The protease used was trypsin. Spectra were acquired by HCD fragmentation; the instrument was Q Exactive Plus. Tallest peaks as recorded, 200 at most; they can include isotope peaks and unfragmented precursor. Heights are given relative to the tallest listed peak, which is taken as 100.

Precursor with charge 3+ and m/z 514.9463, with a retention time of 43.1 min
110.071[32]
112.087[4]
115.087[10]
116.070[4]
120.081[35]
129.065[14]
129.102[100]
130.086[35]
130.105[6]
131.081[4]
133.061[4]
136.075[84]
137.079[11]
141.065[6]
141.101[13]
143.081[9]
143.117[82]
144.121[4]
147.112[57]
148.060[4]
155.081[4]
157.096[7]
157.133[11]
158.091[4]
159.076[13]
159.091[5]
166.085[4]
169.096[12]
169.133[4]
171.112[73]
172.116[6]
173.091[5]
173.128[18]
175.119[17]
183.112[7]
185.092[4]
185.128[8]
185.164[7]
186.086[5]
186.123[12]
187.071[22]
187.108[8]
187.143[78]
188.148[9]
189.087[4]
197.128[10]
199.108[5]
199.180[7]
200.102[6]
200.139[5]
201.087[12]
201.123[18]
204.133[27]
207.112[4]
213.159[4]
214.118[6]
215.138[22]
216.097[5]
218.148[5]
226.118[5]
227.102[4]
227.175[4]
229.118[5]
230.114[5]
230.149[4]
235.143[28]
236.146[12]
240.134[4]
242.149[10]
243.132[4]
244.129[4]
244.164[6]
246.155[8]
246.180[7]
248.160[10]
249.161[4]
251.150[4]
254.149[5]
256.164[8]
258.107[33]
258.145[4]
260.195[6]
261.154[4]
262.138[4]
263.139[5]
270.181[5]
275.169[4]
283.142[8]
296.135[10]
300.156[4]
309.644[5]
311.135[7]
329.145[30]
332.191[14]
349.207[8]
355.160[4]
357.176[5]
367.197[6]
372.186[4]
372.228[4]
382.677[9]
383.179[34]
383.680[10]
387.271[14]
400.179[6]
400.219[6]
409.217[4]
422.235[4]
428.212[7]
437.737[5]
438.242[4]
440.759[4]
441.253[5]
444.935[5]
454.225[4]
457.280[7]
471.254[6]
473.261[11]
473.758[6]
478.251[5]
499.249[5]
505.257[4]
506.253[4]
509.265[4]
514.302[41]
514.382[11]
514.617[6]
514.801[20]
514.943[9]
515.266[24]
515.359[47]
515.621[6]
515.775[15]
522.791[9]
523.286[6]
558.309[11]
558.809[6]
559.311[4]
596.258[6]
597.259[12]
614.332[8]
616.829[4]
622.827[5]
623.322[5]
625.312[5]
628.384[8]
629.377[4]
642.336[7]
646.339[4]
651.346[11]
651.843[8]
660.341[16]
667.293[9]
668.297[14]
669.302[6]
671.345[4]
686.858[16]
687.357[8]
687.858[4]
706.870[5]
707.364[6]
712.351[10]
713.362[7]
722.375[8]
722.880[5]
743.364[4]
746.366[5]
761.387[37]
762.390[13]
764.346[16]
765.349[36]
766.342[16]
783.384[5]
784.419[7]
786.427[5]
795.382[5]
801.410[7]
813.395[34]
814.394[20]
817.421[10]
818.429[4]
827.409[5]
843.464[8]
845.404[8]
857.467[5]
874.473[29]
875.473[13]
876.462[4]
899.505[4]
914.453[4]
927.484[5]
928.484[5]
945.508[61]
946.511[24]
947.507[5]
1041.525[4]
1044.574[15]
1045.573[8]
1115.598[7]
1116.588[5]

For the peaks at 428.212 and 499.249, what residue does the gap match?
A gap of 71.037 fits alanine (A), residue mass 71.037.

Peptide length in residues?
The peptide has 17 residues.

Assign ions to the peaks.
{"112.087": "immonium R-NH3", "129.102": "y1-H2O", "130.086": "y1-NH3", "130.105": "y1-H2O iso1", "143.117": "a2", "144.121": "a2 iso1", "147.112": "y1", "171.112": "b2", "172.116": "b2 iso1", "186.086": "GAG internal", "186.123": "y2-H2O", "187.108": "y2-NH3", "200.102": "AAG internal", "204.133": "y2", "242.149": "b3", "258.107": "AGE internal", "258.145": "y3-NH3", "275.169": "y3", "300.156": "EAV internal", "329.145": "AAGE internal", "332.191": "y4", "357.176": "GEAV internal", "400.219": "a5", "428.212": "b5", "437.737": "y9²⁺", "438.242": "y9²⁺ iso1", "471.254": "a6", "473.261": "y10²⁺", "473.758": "y10²⁺ iso1", "499.249": "b6", "509.265": "parent-NH3³⁺", "514.943": "parent³⁺", "522.791": "y11²⁺", "558.309": "y12²⁺", "558.809": "y12²⁺ iso1", "559.311": "y12²⁺ iso2", "622.827": "y13²⁺", "642.336": "y14-H2O²⁺", "651.346": "y14²⁺", "651.843": "y14²⁺ iso1", "660.341": "y7", "686.858": "y15²⁺", "687.357": "y15²⁺ iso1", "687.858": "y15²⁺ iso2", "722.375": "y16²⁺", "722.880": "y16²⁺ iso1", "761.387": "y8", "762.390": "y8 iso1", "874.473": "y9", "875.473": "y9 iso1", "945.508": "y10", "946.511": "y10 iso1", "947.507": "y10 iso2", "1044.574": "y11", "1045.573": "y11 iso1"}

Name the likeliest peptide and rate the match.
{"VAAGEAVALTGRN[+0.9840]GAGK": 0.98}

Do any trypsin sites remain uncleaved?
1 in total, after R12.

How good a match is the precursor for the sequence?
Compared with the calculated m/z (514.9460), the error amounts to +0.6 ppm.

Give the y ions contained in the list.
y1, y2, y3, y4, y7, y8, y9, y10, y11, y12, y13, y14, y15 and y16.

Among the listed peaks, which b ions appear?
b2, b3, b5 and b6.